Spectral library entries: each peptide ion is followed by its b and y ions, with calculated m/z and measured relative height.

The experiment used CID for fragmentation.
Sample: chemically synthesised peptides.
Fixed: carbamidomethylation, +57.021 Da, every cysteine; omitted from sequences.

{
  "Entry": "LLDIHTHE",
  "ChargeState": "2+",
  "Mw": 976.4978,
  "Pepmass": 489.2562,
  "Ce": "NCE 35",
  "peaks": [[227.175, 215, "b(2)"], [285.119, 77, "y(2)"], [318.659, 31, "y(5)++"], [342.202, 277, "b(3)"], [376.172, 415, "y(6)++"], [386.167, 169, "y(3)"], [415.730, 200, "b(7)++"], [432.714, 354, "y(7)++"], [455.286, 31, "b(4)"], [523.226, 277, "y(4)"], [592.345, 108, "b(5)"], [636.310, 169, "y(5)"], [693.393, 31, "b(6)"], [751.337, 1000, "y(6)"], [830.452, 77, "b(7)"], [864.421, 77, "y(7)"]]
}

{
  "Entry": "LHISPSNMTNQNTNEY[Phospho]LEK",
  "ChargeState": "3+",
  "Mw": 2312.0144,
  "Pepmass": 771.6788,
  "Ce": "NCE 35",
  "peaks": [[226.137, 40, "b(4)++"], [251.150, 290, "b(2)"], [276.155, 100, "y(2)"], [316.638, 40, "y(4)++"], [318.179, 30, "b(6)++"], [364.234, 320, "b(3)"], [375.201, 50, "b(7)++"], [381.159, 50, "y(5)++"], [389.239, 260, "y(3)"], [438.181, 50, "y(6)++"], [440.721, 230, "b(8)++"], [451.266, 280, "b(4)"], [488.705, 200, "y(7)++"], [491.245, 370, "b(9)++"], [545.726, 280, "y(8)++"], [548.319, 180, "b(5)"], [609.756, 420, "y(9)++"], [612.296, 1000, "b(11)++"], [632.269, 520, "y(4)"], [635.351, 190, "b(6)"], [666.777, 750, "y(10)++"], [669.317, 700, "b(12)++"], [717.301, 520, "y(11)++"], [719.841, 640, "b(13)++"], [749.394, 980, "b(7)"], [761.312, 840, "y(5)"], [776.862, 90, "b(14)++"], [782.821, 100, "y(12)++"], [839.843, 160, "y(13)++"], [841.384, 430, "b(15)++"], [875.355, 670, "y(6)"], [880.435, 540, "b(8)"], [883.359, 60, "y(14)++"], [931.885, 670, "y(15)++"], [962.898, 330, "b(16)++"], [975.401, 150, "y(16)++"], [976.402, 780, "y(7)"], [981.482, 720, "b(9)"], [1019.440, 270, "b(17)++"], [1031.943, 300, "y(17)++"], [1083.962, 490, "b(18)++"], [1090.445, 820, "y(8)"], [1095.525, 490, "b(10)"], [1100.472, 120, "y(18)++"], [1218.504, 60, "y(9)"], [1223.584, 340, "b(11)"], [1332.547, 230, "y(10)"], [1337.627, 70, "b(12)"], [1433.594, 50, "y(11)"], [1438.674, 20, "b(13)"]]
}

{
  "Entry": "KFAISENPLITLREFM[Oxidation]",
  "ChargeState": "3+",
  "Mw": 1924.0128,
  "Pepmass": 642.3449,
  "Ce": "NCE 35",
  "peaks": [[313.122, 70, "y(2)"], [406.702, 60, "y(6)++"], [442.164, 30, "y(3)"], [444.235, 110, "b(8)++"], [460.292, 60, "b(4)"], [463.244, 90, "y(7)++"], [500.777, 190, "b(9)++"], [547.324, 10, "b(5)"], [557.319, 220, "b(10)++"], [568.313, 50, "y(9)++"], [598.265, 360, "y(4)"], [607.843, 140, "b(11)++"], [625.334, 20, "y(10)++"], [664.385, 80, "b(12)++"], [676.366, 20, "b(6)"], [711.349, 190, "y(5)"], [733.371, 20, "y(12)++"], [742.435, 290, "b(13)++"], [790.409, 110, "b(7)"], [806.956, 410, "b(14)++"], [812.397, 590, "y(6)"], [880.491, 1000, "b(15)++"], [887.462, 20, "b(8)"], [898.966, 10, "y(15)++"], [925.481, 360, "y(7)"], [1000.546, 140, "b(9)"], [1113.630, 40, "b(10)"]]
}

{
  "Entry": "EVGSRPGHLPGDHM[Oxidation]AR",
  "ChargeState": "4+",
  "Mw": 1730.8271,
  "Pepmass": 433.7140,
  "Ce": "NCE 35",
  "peaks": [[246.156, 79, "y(2)"], [265.629, 263, "y(4)++"], [323.142, 53, "y(5)++"], [344.186, 105, "b(10)+++"], [350.503, 316, "y(9)+++"], [351.653, 79, "y(6)++"], [363.193, 53, "b(11)+++"], [369.510, 237, "y(10)+++"], [393.191, 211, "y(3)"], [400.179, 1000, "y(7)++"], [401.535, 79, "b(12)+++"], [401.861, 921, "y(11)+++"], [410.707, 500, "b(8)++"], [447.222, 158, "b(13)+++"], [453.895, 53, "y(12)+++"], [456.721, 395, "y(8)++"], [467.249, 211, "b(9)++"], [496.233, 105, "b(14)+++"], [501.913, 79, "y(14)+++"], [515.775, 26, "b(10)++"], [519.912, 79, "b(15)+++"], [525.251, 184, "y(9)++"], [529.273, 474, "b(5)"], [530.250, 184, "y(4)"], [544.286, 79, "b(11)++"], [553.762, 211, "y(10)++"], [602.288, 579, "y(11)++"], [683.347, 211, "b(7)"], [799.352, 105, "y(7)"], [933.490, 26, "b(9)"]]
}